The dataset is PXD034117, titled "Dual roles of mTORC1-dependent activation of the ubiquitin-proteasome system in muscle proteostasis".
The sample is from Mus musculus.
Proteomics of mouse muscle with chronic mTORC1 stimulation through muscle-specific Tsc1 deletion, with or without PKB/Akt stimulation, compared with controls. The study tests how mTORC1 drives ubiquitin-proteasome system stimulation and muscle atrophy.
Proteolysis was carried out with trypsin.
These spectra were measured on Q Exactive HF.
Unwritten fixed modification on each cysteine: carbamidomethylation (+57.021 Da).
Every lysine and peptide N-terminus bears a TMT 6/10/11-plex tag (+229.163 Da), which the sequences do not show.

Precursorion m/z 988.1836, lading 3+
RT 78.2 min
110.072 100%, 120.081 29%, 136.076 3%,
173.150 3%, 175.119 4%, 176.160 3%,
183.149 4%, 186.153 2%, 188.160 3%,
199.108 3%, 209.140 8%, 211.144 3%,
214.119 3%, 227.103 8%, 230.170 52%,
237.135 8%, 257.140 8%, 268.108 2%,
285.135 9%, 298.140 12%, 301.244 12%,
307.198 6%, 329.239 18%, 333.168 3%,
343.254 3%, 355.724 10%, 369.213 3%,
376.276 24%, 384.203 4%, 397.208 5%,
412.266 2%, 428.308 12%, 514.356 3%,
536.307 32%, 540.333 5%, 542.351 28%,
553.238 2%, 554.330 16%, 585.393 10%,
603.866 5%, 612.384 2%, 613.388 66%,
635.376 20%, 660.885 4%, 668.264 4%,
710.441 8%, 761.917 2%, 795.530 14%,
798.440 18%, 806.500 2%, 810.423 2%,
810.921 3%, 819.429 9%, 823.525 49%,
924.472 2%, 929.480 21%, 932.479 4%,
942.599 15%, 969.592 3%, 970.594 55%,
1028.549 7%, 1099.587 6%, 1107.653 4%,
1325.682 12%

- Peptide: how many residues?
  A total of 22 residues.

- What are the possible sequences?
  VVNAPIFHVNSDDPEAVMYVCK
ID confidence: 99%
Other possibilities: none found

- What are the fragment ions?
  - immonium H, 110.072
- immonium F, 120.081
- immonium Y, 136.076
- int PI-CO, 183.149
- int PE-CO, 199.108
- int HV-CO, 209.140
- int PI, 211.144
- int VN, 214.119
- int PE, 227.103
- cleaved tag, 230.170
- int HV, 237.135
- int FH-CO, 257.140
- int FH, 285.135
- int PEA, 298.140
- a(1), 301.244
- b(1), 329.239
- y(1), 376.276
- int FHV, 384.203
- int PEAV, 397.208
- b(2), 428.308
- a(3), 514.356
- y(2), 536.307
- b(3), 542.351
- b(8)++, 554.330
- a(4), 585.393
- b(9)++, 603.866
- b(4), 613.388
- y(3), 635.376
- b(10)++, 660.885
- b(5), 710.441
- b(12)++, 761.917
- a(6), 795.530
- y(4), 798.440
- b(6)-NH3, 806.500
- b(13)-H2O++, 810.423
- b(13)-NH3++, 810.921
- b(13)++, 819.429
- b(6), 823.525
- y(5), 929.480
- b(15)++, 932.479
- a(7), 942.599
- b(7), 970.594
- y(6), 1028.549
- y(7), 1099.587
- b(8), 1107.653
- y(9), 1325.682

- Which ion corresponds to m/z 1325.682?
  The ion at m/z 1325.682 is y(9), corresponding to the last 9 residues (PEAVMYVCK), charge 1+.

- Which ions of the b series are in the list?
  b1, b2, b3, b4, b5, b6, b7, b8, b9, b10, b12, b13 and b15.